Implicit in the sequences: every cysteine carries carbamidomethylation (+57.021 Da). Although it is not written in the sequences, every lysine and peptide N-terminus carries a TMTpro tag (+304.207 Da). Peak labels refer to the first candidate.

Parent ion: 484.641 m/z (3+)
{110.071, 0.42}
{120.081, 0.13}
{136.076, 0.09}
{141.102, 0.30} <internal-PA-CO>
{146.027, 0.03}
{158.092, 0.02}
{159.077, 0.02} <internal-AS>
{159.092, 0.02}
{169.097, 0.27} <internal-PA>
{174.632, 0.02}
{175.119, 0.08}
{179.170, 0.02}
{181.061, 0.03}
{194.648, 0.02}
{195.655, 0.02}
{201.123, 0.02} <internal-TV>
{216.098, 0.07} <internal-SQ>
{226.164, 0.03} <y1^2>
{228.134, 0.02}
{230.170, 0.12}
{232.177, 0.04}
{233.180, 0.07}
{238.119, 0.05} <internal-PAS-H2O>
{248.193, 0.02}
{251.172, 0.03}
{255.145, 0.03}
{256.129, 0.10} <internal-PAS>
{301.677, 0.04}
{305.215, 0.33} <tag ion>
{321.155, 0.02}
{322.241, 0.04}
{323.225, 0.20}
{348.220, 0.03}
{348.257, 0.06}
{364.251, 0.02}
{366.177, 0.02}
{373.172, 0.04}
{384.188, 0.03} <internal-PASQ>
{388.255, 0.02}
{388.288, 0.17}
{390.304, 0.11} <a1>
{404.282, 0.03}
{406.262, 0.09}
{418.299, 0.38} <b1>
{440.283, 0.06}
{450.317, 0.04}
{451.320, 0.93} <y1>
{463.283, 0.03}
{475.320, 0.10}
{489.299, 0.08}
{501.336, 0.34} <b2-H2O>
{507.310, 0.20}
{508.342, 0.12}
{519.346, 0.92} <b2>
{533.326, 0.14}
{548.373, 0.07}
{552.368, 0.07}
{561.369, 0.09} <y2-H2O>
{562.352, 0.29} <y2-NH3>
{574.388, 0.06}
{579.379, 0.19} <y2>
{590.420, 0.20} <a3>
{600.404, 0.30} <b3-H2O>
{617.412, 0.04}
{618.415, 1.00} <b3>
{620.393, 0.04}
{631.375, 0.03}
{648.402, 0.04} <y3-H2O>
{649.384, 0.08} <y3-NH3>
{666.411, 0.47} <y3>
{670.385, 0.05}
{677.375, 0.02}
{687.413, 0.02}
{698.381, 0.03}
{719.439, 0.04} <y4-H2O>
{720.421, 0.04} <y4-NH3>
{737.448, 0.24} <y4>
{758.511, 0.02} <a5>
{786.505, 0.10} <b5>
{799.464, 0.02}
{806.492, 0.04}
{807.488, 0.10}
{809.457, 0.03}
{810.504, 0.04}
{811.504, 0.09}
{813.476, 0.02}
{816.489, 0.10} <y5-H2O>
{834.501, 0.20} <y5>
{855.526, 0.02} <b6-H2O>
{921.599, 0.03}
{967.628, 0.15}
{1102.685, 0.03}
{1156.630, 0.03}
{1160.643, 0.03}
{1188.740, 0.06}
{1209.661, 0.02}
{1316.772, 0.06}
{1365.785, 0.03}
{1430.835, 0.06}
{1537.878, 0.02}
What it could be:
1. ITVPASQK: 99%
Modified residues: only the fixed ones | Elemental formula: C53[13C]14H116N12[15N]4O18 | Intensity explained: 64% | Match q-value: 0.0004 | Order taken from the database: none

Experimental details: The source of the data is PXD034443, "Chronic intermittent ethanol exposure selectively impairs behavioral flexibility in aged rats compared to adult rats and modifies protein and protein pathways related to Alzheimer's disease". Taxon: Rattus norvegicus. Conditions of this sample: material: hippocampus; time: aged (70 weeks old at start); tmt mix: ethanol gavage and water gavage rats; fraction: 14. Proteolysis: trypsin. The experiment used Q Exactive HF as its mass spectrometer.